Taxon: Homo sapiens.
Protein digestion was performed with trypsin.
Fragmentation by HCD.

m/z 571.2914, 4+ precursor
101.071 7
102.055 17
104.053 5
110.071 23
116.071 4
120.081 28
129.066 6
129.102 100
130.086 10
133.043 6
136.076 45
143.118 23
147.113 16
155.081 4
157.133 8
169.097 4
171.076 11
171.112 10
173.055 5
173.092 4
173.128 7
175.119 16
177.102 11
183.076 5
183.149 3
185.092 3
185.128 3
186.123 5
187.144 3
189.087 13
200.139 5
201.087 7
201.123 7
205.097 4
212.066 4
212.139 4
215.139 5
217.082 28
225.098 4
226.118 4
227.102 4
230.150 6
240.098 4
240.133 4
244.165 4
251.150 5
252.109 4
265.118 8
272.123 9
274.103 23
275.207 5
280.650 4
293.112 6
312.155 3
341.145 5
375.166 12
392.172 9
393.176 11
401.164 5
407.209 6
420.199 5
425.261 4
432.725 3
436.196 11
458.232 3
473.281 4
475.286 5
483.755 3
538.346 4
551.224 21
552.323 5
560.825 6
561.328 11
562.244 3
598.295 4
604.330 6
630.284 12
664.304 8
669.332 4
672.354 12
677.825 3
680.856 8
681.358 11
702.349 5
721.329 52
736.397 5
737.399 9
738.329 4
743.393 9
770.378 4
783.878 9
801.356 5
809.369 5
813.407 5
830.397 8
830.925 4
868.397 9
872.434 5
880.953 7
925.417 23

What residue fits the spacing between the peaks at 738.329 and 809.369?
A gap of 71.040 fits alanine (A), residue mass 71.037.

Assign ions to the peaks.
101.07 is imm Q; 102.06 is imm E; 129.10 is y1-H2O; 130.09 is y1-NH3; 136.08 is imm Y; 147.11 is y1; 212.14 is b2-H2O; 230.15 is b2; 275.21 is y2; 312.16 is b5++; 475.29 is y4; 604.33 is y5; 680.86 is y11++; 681.36 is y11++ isotope; 737.40 is y12++; 738.33 is b6; 809.37 is b7; 872.43 is y15-NH3++; 880.95 is y15++

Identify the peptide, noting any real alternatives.
TKYETDAIQRTEELEEAKK (almost certain, 99%)

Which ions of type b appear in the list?
b2, b5, b6 and b7.

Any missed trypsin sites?
Cleavage did not occur after K2, R10 and K18; the total is 3.

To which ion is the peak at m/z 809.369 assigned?
m/z 809.369 represents b7, namely the first 7 residues (TKYETDA), charge 1+.